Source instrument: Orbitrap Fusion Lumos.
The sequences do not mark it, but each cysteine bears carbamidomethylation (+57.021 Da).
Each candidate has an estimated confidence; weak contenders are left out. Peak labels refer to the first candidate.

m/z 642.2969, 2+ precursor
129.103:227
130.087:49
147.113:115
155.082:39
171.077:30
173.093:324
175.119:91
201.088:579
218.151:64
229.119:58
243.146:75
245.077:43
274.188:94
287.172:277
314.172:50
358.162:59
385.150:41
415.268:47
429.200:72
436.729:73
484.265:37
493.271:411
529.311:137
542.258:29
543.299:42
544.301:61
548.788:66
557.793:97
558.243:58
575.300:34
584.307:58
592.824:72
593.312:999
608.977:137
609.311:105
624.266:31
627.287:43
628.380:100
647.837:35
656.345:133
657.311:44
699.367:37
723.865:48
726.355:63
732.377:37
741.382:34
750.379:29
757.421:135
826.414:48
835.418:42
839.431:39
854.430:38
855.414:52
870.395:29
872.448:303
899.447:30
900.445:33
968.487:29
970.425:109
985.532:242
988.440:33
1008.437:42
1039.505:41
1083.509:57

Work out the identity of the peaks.
147.11 → y1
218.15 → y2
385.15 → y3
627.29 → y5
726.36 → y6
970.43 → y8
1083.51 → y9
542.26 → y9^2+
201.09 → b2
314.17 → b3
429.20 → b4
558.24 → b5
657.31 → b6
899.45 → b8
129.10 → y1-H2O
130.09 → y1-NH3
287.17 → y3-H3PO4
415.27 → y4-H3PO4
529.31 → y5-H3PO4
628.38 → y6-H3PO4
757.42 → y7-H3PO4
872.45 → y8-H3PO4
436.73 → y8-H3PO4^2+
985.53 → y9-H3PO4
493.27 → y9-H3PO4^2+
557.79 → y10-H3PO4^2+
1039.51 → b10-H3PO4
173.09 → a2
593.31 → precursor-H3PO4^2+
229.12 → internal LD
243.15 → internal NK
245.08 → internal DE
358.16 → internal ELD
900.45 → b8 iso1

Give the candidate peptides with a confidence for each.
AELDEVNKS[+79.9663]AK (very high, 99%)

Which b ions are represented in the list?
b2, b3, b4, b5, b6 and b8.

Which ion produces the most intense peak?
Ion precursor-H3PO4^2+ is the peak at m/z 593.312: the whole peptide after loss of phosphoric acid.